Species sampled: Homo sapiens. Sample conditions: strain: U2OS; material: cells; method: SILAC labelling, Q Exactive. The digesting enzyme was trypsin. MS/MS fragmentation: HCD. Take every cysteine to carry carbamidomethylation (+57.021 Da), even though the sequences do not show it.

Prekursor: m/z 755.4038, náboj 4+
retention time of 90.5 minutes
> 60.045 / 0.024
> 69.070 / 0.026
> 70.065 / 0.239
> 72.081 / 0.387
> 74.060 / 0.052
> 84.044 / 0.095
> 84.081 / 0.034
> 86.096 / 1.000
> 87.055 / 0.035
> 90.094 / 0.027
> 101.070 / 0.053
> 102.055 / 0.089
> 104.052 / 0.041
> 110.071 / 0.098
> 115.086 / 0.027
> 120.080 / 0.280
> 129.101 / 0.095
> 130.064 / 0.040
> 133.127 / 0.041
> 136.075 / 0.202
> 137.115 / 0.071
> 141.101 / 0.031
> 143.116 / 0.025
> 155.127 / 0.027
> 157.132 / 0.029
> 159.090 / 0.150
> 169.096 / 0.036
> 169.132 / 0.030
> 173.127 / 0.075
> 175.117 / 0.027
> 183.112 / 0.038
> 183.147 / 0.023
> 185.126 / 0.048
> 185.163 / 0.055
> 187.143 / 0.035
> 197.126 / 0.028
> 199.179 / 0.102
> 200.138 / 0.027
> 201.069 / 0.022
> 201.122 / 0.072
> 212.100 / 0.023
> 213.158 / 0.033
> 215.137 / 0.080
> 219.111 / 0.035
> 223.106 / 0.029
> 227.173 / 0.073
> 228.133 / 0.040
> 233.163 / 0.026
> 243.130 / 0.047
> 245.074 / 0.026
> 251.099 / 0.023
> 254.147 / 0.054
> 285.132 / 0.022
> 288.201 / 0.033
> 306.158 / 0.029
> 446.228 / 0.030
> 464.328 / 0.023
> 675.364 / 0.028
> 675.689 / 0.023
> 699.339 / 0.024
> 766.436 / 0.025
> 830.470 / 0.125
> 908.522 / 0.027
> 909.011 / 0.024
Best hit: LSAASTWLEDEGVGATTVMLKEKLAELR
Reliability: 0.60
Next best: nothing close
Neutral mass: 3017.586 Da
Peak assignments:
86.096: Imm-L/I
72.081: Imm-V
159.090: Imm-W
830.470: y15++
84.044: Imm-E-H2O
102.055: Imm-E
215.137: int LE-CO
173.127: a2
201.122: b2
254.147: b3-H2O
74.060: Imm-T
185.126: int LA
243.130: int LE
104.052: Imm-M
228.133: int VGA
183.112: b2-H2O
84.081: Imm-K-NH3
288.201: y2
157.132: int LA-CO
175.117: y1
908.522: y17++
245.074: int ED
766.436: y13++
60.045: Imm-S
699.339: b7-H2O